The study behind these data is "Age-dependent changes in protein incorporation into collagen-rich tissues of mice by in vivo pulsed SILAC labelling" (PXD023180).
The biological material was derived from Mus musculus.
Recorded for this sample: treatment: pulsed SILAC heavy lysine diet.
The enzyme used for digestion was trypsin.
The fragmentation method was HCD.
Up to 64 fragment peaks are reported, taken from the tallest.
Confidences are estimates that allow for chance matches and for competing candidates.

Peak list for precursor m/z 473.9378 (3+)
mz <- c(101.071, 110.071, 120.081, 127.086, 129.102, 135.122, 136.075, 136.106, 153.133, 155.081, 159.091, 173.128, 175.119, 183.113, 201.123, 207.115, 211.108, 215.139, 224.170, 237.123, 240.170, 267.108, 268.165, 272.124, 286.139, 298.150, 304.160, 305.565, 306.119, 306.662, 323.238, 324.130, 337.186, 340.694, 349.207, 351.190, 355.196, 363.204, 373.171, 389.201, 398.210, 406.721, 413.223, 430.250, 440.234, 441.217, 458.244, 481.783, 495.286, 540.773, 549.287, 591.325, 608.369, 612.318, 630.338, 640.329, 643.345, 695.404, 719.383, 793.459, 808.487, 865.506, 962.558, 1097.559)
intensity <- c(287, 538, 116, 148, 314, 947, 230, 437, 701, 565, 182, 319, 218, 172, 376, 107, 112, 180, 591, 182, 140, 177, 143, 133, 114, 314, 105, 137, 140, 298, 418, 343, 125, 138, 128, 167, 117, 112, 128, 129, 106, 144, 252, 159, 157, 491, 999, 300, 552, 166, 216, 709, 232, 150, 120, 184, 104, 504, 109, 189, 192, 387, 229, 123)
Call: QMVVPGSLASPSLK[Label:13C(6)]
Probability: 75%
Precursor neutral mass: 1418.792 Da
Peak identities: 153.13 is y1 | 608.37 is y6 | 808.49 is y8 | 865.51 is y9 | 962.56 is y10 | 481.78 is y10^2 | 458.24 is b4 | 612.32 is b6 | 135.12 is y1-H2O | 136.11 is y1-NH3 | 440.23 is b4-H2O | 441.22 is b4-NH3 | 101.07 is a1 | 430.25 is a4 | 272.12 is int SPS | 355.20 is int PGSL